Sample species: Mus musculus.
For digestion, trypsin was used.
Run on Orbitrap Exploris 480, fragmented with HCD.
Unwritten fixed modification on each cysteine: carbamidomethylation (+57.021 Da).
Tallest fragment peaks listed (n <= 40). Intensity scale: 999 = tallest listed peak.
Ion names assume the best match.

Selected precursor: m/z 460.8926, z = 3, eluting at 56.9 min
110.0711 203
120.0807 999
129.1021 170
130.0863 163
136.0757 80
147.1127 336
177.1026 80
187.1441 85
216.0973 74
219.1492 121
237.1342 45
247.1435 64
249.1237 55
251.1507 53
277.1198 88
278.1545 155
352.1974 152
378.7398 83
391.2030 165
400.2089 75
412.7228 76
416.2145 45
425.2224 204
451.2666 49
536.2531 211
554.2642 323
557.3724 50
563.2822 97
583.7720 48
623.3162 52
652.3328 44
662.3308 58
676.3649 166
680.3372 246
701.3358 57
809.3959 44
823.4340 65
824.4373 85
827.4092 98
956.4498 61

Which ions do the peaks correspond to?
147.1127 y1 +K, 278.1545 y2 +M, 425.2224 y3 +F, 554.2642 y4 +E, 701.3358 y5 +F, 583.7720 y10++, 352.1974 b3 +TLH, 451.2666 b4 +V, 623.3162 b6 +GD, 680.3372 b7 +G, 827.4092 b8 +F, 956.4498 b9 +E, 129.1021 y1-H2O, 130.0863 y1-NH3, 536.2531 y4-H2O, 662.3308 b7-H2O, 809.3959 b8-H2O, 187.1441 a2, 237.1342 internal HV, 249.1237 internal FE-CO, 251.1507 internal LH, 277.1198 internal FE, 110.0711 imm(H), 120.0807 imm(F)

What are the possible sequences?
TLHVGDGFEFMK (prob. 99%)